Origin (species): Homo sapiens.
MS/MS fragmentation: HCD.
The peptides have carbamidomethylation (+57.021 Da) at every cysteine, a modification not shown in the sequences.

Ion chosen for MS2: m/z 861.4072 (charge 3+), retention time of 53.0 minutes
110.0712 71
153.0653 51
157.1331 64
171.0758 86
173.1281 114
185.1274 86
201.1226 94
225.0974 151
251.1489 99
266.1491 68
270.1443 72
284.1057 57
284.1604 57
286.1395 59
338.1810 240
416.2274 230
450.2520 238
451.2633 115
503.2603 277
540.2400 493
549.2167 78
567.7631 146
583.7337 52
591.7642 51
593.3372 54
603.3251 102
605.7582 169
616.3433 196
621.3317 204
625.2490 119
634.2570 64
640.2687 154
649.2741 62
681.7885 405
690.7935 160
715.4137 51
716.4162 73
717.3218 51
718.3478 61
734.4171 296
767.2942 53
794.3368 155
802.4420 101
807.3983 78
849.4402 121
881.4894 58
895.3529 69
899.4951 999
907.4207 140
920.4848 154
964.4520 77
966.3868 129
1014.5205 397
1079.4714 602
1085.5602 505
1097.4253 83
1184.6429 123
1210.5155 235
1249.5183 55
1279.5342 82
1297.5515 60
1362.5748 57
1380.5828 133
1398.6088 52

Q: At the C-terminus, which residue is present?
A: F (phenylalanine).

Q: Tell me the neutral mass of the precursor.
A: The neutral mass is 2581.200 Da, from (m/z − 1.00728) × 3.

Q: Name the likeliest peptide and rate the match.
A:
#1 IAQNDHDLGDMSTVADPSVISHLF - 99%

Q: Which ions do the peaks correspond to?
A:
110.0712 → immonium H
157.1331 → a2
173.1281 → int(TV-CO)
185.1274 → b2
201.1226 → int(TV)
225.0974 → int(SH)
251.1489 → int(HL)
266.1491 → int(PSV-H2O)
284.1604 → int(PSV)
286.1395 → int(DLG)
338.1810 → int(ISH)
416.2274 → y3
450.2520 → y8 2+
451.2633 → int(ISHL)
503.2603 → y4
540.2400 → b10 2+
605.7582 → b11 2+
616.3433 → y5
621.3317 → int(PSVISH)
640.2687 → b12-H2O 2+
649.2741 → b12 2+
690.7935 → b13-H2O 2+
715.4137 → y6
794.3368 → b7
802.4420 → y7
881.4894 → y8-H2O
899.4951 → y8
907.4207 → b8
964.4520 → b9
1014.5205 → y9
1079.4714 → b10
1085.5602 → y10
1210.5155 → b11
1279.5342 → b12-H2O
1297.5515 → b12
1380.5828 → b13-H2O
1398.6088 → b13

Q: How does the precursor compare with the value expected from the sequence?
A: Calculated m/z: 861.4112; error: -4.7 ppm.

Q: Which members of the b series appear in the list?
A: b2, b7, b8, b9, b10, b11, b12 and b13.

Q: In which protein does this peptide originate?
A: Acetyl-coenzyme A synthetase, cytoplasmic (ACSS2, Q9NR19), residues 670 to 693.